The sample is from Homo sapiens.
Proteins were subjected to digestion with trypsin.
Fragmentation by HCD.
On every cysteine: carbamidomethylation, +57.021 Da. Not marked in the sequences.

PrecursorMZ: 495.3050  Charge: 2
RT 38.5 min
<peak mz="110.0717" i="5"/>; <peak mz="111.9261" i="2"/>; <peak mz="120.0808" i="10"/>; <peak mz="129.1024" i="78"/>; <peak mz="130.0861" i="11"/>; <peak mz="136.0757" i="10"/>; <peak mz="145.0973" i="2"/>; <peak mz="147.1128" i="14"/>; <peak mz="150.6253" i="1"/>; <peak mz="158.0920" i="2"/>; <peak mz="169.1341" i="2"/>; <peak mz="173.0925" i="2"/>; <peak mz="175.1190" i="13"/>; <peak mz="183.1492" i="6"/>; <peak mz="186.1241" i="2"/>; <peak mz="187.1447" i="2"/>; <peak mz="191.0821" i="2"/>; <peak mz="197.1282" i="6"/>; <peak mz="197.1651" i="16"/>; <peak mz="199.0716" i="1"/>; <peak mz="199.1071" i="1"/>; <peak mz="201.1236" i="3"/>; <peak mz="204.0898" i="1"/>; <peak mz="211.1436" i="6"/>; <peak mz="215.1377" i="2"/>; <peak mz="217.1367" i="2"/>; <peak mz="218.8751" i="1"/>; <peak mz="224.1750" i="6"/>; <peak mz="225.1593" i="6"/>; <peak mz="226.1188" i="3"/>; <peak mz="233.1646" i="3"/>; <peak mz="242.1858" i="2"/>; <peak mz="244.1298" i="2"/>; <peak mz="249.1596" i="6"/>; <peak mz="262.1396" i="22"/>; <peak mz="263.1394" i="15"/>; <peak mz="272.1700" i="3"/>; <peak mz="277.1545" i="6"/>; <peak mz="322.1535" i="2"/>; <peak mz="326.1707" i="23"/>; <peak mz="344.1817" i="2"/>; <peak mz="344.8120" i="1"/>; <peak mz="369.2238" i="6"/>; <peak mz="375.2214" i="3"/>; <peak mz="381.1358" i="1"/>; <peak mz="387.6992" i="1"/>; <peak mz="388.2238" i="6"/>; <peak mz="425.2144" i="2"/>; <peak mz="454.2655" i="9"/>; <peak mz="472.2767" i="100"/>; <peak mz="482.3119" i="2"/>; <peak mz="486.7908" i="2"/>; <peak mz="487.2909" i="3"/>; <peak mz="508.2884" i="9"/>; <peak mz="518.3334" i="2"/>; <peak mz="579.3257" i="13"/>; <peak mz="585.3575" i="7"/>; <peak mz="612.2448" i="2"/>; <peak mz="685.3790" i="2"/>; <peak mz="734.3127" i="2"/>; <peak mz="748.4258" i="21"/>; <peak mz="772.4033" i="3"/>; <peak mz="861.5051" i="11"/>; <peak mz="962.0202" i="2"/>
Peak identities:
| m/z | ion |
|---|---|
| 147.11 | y1 +K |
| 262.14 | y2 +N(+0.98) |
| 375.22 | y3 +L |
| 472.28 | y4 +P |
| 585.36 | y5 +I |
| 748.43 | y6 +Y |
| 861.51 | y7 +I |
| 242.19 | b2 +KI |
| 518.33 | b4 +YI |
| 129.10 | y1-18 |
| 130.09 | y1-17 |
| 244.13 | y2-18 |
| 454.27 | y4-18 |
| 224.18 | b2-18 |
| 225.16 | b2-17 |
| 388.22 | b3-17 |
| 486.79 | parent-17^2 |
| 183.15 | internal-IP-28 |
| 211.14 | internal-IP |
| 249.16 | internal-IY-28 |
| 277.15 | internal-IY |
| 326.17 | internal-PLN(+0.98) |
| 487.29 | internal-IYIP |
| 136.08 | imm(Y) |
Possible identities: {"KIYIPLN(+0.98)K": "secure, 99%"}
Molecular formula: C48H80N10O12
Precursor mass error: -0.3 ppm
Intensity explained: 70%
Residues whose order the peaks leave open: none